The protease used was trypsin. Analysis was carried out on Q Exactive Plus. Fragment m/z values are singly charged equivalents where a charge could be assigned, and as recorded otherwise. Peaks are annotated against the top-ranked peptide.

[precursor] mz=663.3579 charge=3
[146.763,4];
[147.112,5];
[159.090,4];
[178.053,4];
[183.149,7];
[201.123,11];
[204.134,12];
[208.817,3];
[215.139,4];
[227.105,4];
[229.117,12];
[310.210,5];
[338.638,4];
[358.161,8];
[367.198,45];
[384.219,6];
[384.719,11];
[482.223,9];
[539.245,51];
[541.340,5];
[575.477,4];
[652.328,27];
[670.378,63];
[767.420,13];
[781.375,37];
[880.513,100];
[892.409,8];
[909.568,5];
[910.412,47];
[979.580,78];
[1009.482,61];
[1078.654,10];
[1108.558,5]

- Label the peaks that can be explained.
  147.112 y1
204.134 y2
367.198 y3
482.223 y4
539.245 y5
652.328 y6
781.375 y7
910.412 y8
1009.482 y9
1108.558 y10
541.340 b5
670.378 b6
767.420 b7
384.219 b7²⁺
880.513 b8
979.580 b9
1078.654 b10
892.409 y8-H2O
201.123 internal-VE-CO
227.105 internal-EP
229.117 internal-VE
310.210 internal-PLV
358.161 internal-VEE

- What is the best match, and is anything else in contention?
  KAVELEPLVVEELGDYGK
Chance of being right: 99%

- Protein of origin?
  Tetratricopeptide repeat-containing protein (SAMN05444388_1117, A0A1M5T6F1), residues 374 to 391.